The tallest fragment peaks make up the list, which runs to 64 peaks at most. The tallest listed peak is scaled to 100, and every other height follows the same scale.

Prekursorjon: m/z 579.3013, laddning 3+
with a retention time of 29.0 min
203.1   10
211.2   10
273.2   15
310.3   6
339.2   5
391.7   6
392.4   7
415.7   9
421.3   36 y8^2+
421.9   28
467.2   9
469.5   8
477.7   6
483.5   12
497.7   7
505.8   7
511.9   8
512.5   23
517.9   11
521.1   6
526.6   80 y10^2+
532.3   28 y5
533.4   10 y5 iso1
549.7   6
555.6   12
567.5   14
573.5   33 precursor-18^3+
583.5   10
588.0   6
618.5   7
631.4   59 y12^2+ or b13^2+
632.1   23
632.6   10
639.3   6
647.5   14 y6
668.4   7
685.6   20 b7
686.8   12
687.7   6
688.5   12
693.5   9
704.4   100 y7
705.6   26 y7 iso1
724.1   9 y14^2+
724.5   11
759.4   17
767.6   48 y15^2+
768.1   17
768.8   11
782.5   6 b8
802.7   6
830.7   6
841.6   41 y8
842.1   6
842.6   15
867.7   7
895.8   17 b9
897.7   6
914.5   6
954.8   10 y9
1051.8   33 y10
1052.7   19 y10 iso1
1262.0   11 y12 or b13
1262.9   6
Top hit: AMSGKPLPIHGDGSNVR
Match probability: 0.99
Other candidates: none
Modified residues: none
Monoisotopic mass: 1734.8835 Da
Precursor mass error: -0.8 ppm
Matched intensity: 57%
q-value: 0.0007
Source protein: Trifunctional UDP-glucose 4,6-dehydratase/UDP-4-keto-6-deoxy-D-glucose 3,5-epimerase/UDP-4-keto-L-rhamnose-reductase RHM2 (RHM2, Q9LPG6)
Protein's organism: Arabidopsis thaliana
Observed mass: 1734.882 Da
Specificity: one end was not made by the enzyme

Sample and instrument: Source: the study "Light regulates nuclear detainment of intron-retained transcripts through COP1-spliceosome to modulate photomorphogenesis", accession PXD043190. Origin (species): Arabidopsis thaliana. Conditions of this sample: genotype: DCS4 overexpression (Flag tag); treatment: immunoprecipitation bait DCS4 (Flag tag). Protease used: trypsin. Fragment spectra were generated by HCD and measured on Orbitrap Fusion. Fragment masses are of low resolution, good to about 0.5 m/z.